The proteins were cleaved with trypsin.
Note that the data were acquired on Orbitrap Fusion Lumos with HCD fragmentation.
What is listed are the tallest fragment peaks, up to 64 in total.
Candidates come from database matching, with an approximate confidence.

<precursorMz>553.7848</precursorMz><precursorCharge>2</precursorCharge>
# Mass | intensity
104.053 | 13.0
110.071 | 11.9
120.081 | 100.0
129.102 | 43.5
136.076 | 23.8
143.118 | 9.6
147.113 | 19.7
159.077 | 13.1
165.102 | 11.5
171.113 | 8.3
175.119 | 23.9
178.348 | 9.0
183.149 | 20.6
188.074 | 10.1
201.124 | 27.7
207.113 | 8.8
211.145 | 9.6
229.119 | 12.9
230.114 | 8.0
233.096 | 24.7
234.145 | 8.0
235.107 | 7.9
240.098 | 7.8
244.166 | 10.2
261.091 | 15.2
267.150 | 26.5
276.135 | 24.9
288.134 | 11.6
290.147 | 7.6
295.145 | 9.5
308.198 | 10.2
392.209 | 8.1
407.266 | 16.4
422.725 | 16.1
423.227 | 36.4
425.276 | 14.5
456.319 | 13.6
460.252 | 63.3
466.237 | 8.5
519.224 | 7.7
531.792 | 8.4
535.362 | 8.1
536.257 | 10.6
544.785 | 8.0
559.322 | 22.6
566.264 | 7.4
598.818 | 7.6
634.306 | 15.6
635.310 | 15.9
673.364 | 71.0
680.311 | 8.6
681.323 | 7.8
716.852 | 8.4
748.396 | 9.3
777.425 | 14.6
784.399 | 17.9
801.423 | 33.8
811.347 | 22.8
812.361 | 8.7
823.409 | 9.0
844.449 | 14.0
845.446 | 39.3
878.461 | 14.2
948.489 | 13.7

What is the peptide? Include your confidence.
ASFQNVGLDR
Certainty: confident, 99%
Lower-ranked matches: n/a

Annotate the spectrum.
  120.081 Imm-F
  673.364 y6+
  460.252 y4+
  801.423 y7+
  175.119 y1+
  559.322 y5+
  784.399 y7-NH3+
  948.489 y8+
  159.077 b2+
  288.134 b3-H2O+
  466.237 y8-NH3++
  392.209 y7-H2O++
  290.147 y2+

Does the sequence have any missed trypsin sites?
None.

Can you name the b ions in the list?
b2.